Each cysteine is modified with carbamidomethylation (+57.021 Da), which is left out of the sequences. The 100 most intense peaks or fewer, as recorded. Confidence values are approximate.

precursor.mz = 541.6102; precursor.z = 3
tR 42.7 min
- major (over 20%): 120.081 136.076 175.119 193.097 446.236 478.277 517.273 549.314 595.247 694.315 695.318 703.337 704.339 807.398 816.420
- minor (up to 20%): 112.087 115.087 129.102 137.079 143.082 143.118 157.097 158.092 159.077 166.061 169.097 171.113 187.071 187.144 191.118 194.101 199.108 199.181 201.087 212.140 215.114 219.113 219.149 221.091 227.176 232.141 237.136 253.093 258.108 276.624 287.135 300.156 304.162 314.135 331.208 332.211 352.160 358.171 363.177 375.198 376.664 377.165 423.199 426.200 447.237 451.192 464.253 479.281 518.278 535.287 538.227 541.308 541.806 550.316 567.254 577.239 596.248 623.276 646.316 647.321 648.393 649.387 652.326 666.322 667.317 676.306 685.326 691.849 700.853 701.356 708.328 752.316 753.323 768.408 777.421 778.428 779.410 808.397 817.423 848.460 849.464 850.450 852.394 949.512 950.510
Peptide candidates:
  VHDADGVLLGEAAAER, probability 0.99
PTMs: none
Monoisotopic mass: 1621.8060 Da
Intensity explained: 54%
Cleavages seen: 14 of 15
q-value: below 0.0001
Protein: Methyl accepting chemotaxis protein (mcp, Q1D8X3)
Observed mass: 1621.809 Da
Fragment ions:
* 112.087 = R-17 immonium
* 115.087 = internal AA-28
* 129.102 = internal GV-28
* 143.082 = internal AA
* 143.118 = internal LG-28
* 157.097 = internal GV
* 158.092 = y1-17
* 159.077 = internal DA-28
* 171.113 = internal LG
* 175.119 = y1
* 187.071 = internal DA
* 199.181 = internal LL-28
* 201.087 = internal EA
* 227.176 = internal LL
* 237.136 = b2
* 253.093 = internal HD
* 258.108 = internal GEA
* 287.135 = y2-17
* 300.156 = internal LGE
* 304.162 = y2
* 352.160 = b3
* 358.171 = y3-17
* 375.198 = y3
* 423.199 = b4
* 446.236 = y4
* 447.237 = y4 13C
* 517.273 = y5
* 518.278 = y5 13C
* 538.227 = b5
* 567.254 = a6
* 577.239 = b6-18
* 595.247 = b6
* 596.248 = b6 13C
* 646.316 = y6
* 647.321 = y6 13C
* 666.322 = a7
* 676.306 = b7-18
* 685.326 = y7-18
* 694.315 = b7
* 695.318 = b7 13C
* 703.337 = y7
* 704.339 = y7 13C
* 779.410 = a8
* 807.398 = b8
* 808.397 = b8 13C
* 816.420 = y8
* 817.423 = y8 13C
Likely also present: GYPTDHTAEVAFVGR/3 at m/z 540.60, with b2 221.091, y2 232.141, y3 331.208, y4 478.277, y5 549.314, y7 777.421, y8 848.460, y9 949.512

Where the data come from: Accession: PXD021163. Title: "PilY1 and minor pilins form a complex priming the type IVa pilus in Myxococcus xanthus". This sample is of Myxococcus xanthus DK 1622 origin. Sample conditions: strain: DK1622 derivative. Enzyme: trypsin. Acquisition instrument: Q Exactive.